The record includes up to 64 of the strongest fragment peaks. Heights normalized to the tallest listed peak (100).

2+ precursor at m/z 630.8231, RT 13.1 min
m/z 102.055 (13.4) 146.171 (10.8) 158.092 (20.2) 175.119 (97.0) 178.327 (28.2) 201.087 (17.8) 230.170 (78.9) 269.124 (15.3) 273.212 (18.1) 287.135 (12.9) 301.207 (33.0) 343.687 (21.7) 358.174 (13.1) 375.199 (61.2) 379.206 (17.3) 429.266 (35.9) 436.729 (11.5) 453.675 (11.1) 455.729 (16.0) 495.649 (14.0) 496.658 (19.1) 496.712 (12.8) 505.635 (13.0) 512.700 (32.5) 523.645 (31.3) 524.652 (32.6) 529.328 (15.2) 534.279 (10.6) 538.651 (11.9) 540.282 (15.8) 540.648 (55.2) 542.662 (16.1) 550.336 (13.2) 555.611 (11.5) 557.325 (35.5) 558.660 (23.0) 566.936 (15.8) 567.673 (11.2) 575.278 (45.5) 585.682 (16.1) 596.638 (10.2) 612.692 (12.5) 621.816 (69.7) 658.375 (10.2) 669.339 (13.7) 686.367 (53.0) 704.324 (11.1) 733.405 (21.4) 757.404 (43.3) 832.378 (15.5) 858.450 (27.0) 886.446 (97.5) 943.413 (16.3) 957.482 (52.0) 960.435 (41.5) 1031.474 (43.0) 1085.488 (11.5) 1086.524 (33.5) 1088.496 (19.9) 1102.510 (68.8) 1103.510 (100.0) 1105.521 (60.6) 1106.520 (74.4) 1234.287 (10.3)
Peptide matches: {"[TMT6plex]-AQQQ[Deamidated]AEAER": "99%"}
PTMs: a TMT 6/10/11-plex tag on the N-terminus and deamidation on Q4; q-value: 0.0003; Source protein: Plectin (Plec, Q9QXS1); Residues whose order the peaks leave open: none
Peak annotations:
- 102.055: immonium E
- 158.092: y1-NH3
- 175.119: y1
- 201.087: int. Q[Deamidated]A
- 230.170: whole tag
- 273.212: a1
- 287.135: y2-NH3
- 301.207: b1
- 358.174: y3-NH3
- 375.199: y3
- 429.266: b2
- 529.328: a3
- 557.325: b3
- 575.278: y5
- 621.816: precursor-H2O++
- 658.375: a4
- 669.339: b4-NH3
- 686.367: b4
- 704.324: y6
- 757.404: b5
- 832.378: y7
- 858.450: a6
- 886.446: b6
- 943.413: y8-NH3
- 957.482: b7
- 960.435: y8
- 1086.524: b8

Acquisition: Sample: Mus musculus. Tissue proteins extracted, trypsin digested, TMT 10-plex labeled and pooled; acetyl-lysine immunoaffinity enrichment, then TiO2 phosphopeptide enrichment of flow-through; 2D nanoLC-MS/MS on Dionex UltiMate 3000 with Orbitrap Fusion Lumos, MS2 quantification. Conditions of this sample: strain: C57BL/6J; material: quadriceps muscle; extract: TiO2 phosphopeptide enrichment (acetyl-lysine flow-through); sex: male; mixed groups: young, aged, aged + Corylin, pooled reference. Proteolysis was carried out with trypsin. MS used: Orbitrap Fusion Lumos.